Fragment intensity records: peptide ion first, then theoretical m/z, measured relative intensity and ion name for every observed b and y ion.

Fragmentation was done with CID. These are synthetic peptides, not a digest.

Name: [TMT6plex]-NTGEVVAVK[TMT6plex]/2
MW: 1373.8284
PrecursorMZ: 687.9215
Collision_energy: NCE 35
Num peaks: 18
344.21 32 b1
376.28 100 y1
445.26 22 b2
465.79 1 y7 2+
475.34 54 y2
502.28 12 b3
516.32 3 y8 2+
546.38 89 y3
631.32 88 b4
645.45 80 y4
730.39 76 b5
744.52 52 y5
829.46 72 b6
873.56 13 y6
900.50 76 b7
930.58 41 y7
999.57 58 b8
1031.63 39 y8

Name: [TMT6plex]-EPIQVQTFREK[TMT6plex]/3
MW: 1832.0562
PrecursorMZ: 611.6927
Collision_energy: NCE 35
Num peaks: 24
331.21 10 y3 2+
359.21 17 b1
376.28 7 y1
404.75 2 y4 2+
455.27 2 y5 2+
456.27 3 b2
505.32 8 y2
519.30 1 y6 2+
568.83 2 y7 2+
569.35 9 b3
632.86 5 y8 2+
664.88 2 b9 2+
689.41 1 y9 2+
697.41 12 b4
729.40 7 b10 2+
737.93 100 y10 2+
796.48 6 b5
808.49 1 y4
909.54 2 y5
924.54 3 b6
1025.58 1 b7
1037.59 2 y6
1136.66 1 y7
1264.72 1 y8

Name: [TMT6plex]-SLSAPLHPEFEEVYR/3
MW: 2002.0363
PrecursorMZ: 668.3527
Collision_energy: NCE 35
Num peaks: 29
338.18 2 y2
430.29 7 b2
437.25 8 y3
468.28 38 b7 2+
516.81 2 b8 2+
517.32 4 b3
534.75 26 y8 2+
566.29 6 y4
581.33 9 b9 2+
588.36 26 b4
603.28 11 y9 2+
654.86 6 b10 2+
659.82 4 y10 2+
685.41 5 b5
695.34 4 y5
708.35 6 y11 2+
719.38 6 b11 2+
743.87 2 y12 2+
783.90 9 b12 2+
787.39 2 y13 2+
798.49 87 b6
833.44 8 b13 2+
842.40 16 y6
843.93 7 y14 2+
914.97 4 b14 2+
935.55 20 b7
971.45 7 y7
1068.50 100 y8
1205.56 2 y9

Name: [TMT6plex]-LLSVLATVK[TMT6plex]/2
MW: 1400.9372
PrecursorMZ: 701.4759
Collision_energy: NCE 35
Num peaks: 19
343.25 47 b1
376.28 83 y1
380.76 2 y5 2+
430.29 1 y6 2+
456.34 82 b2
475.34 21 y2
530.35 2 y8 2+
543.37 37 b3
576.39 41 y3
642.44 66 b4
647.43 80 y4
755.52 61 b5
760.51 78 y5
826.56 35 b6
859.58 46 y6
927.61 29 b7
946.61 100 y7
1026.68 20 b8
1059.70 58 y8

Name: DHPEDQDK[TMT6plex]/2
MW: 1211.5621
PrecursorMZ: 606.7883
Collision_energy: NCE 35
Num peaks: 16
253.09 60 b2
350.15 2 b3
376.28 17 y1
419.15 1 b7 2+
432.22 1 y5 2+
479.19 4 b4
480.75 100 y6 2+
491.30 8 y2
549.27 31 y7 2+
594.22 10 b5
619.36 11 y3
722.27 4 b6
734.39 8 y4
837.30 7 b7
863.43 3 y5
960.48 96 y6

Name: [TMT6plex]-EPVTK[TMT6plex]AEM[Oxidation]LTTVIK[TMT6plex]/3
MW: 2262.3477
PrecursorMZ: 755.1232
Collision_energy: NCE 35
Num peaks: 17
359.21 57 b1
376.28 29 y1
489.36 57 y2
507.32 14 b5 2+
588.43 29 y3
607.36 43 b7 2+
680.88 29 b8 2+
689.48 43 y4
737.42 29 b9 2+
787.95 29 b10 2+
790.52 29 y5
838.47 14 b11 2+
855.02 43 y11 2+
888.00 29 b12 2+
903.61 29 y6
944.55 43 b13 2+
953.08 100 y13 2+

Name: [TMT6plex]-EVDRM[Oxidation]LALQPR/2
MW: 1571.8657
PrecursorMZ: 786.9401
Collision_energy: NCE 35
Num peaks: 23
272.17 5 y2
359.21 5 b1
400.23 4 y3
458.28 2 b2
500.79 53 y8 2+
513.31 4 y4
558.30 2 y9 2+
573.31 100 b3
584.35 4 y5
607.84 33 y10 2+
651.36 9 b9 2+
697.44 5 y6
699.88 7 b10 2+
729.41 11 b4
844.47 5 y7
876.44 2 b5
989.53 2 b6
1000.57 44 y8
1060.57 4 b7
1173.65 4 b8
1214.67 4 y10
1301.71 11 b9
1398.76 4 b10

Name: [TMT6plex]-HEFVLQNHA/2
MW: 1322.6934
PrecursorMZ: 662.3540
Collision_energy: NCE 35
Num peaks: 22
227.11 15 y2
235.11 5 y4 2+
341.16 15 y3
367.23 14 b1
371.71 8 b4 2+
414.72 2 y7 2+
428.25 6 b5 2+
469.22 8 y4
479.24 2 y8 2+
492.28 18 b6 2+
496.27 27 b2
549.30 38 b7 2+
582.30 34 y5
617.83 100 b8 2+
643.34 25 b3
681.37 6 y6
742.41 60 b4
828.44 17 y7
855.49 59 b5
957.48 9 y8
983.55 66 b6
1097.59 81 b7

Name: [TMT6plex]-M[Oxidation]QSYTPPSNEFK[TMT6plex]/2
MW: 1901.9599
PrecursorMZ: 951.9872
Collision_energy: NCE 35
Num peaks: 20
376.28 7 y1
377.21 3 b1
505.26 3 b2
523.34 15 y2
524.29 3 y7 2+
592.30 4 b3
652.39 4 y3
755.36 13 b4
766.43 4 y4
853.46 4 y5
856.41 53 b5
1047.57 100 y7
1137.54 1 b8
1148.61 21 y8
1251.59 1 b9
1311.68 7 y9
1380.63 8 b10
1398.71 8 y10
1526.77 5 y11
1527.70 6 b11